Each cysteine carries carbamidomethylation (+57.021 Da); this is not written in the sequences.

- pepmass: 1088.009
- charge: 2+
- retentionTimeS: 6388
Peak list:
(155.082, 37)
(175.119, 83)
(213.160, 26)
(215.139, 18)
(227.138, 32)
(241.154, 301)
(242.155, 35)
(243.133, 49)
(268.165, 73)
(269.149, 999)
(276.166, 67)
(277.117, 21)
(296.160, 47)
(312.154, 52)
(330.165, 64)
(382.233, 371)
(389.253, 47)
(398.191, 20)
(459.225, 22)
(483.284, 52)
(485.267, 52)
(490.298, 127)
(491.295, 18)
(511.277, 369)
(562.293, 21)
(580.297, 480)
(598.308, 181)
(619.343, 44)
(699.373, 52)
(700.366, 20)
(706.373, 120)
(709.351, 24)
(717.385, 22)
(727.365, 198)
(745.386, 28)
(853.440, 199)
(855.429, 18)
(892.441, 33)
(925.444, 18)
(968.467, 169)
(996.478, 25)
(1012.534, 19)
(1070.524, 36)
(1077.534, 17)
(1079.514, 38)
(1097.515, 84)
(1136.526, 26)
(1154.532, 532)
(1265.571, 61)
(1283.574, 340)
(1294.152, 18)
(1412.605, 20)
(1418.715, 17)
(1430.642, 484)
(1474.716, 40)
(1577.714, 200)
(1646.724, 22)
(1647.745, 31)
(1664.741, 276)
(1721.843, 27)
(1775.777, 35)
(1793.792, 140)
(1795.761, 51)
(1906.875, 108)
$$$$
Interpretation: [Delta:H(2)C(2)]-IEIESFFEGEDFSETLTR (0.90)
Calculated mass: 2174.0055 Da | Intensity explained: 88% | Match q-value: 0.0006
Peak annotations: y1+ at 175.119, internal TL at 215.139, a2+ at 241.154, internal EI at 243.133, b2+ at 269.149, y2+ at 276.166, internal FE at 277.117, internal IES-H2O at 312.154, internal IES at 330.165, b3+ at 382.233, y3+ at 389.253, a4+ at 483.284, y4+ at 490.298, b4+ at 511.277, b5-H2O+ at 580.297, b5+ at 598.308, y5+ at 619.343, y6+ at 706.373, b6-H2O+ at 727.365, y7+ at 853.440, b7+ at 892.441, y8+ at 968.467, y9+ at 1097.515, y10-H2O+ at 1136.526, y10+ at 1154.532, y11-H2O+ at 1265.571, y11+ at 1283.574, y12+ at 1430.642, y13+ at 1577.714, y14-H2O+ at 1646.724, y14+ at 1664.741, y15-H2O+ at 1775.777, y15+ at 1793.792, y16+ at 1906.875

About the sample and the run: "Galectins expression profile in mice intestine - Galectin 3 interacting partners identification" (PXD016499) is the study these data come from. Organism(s): Mus musculus. Conditions of this sample: strain: C57BL/6; material: jejunum enterocytes. Digestion was done with trypsin. The experiment used HCD for fragmentation.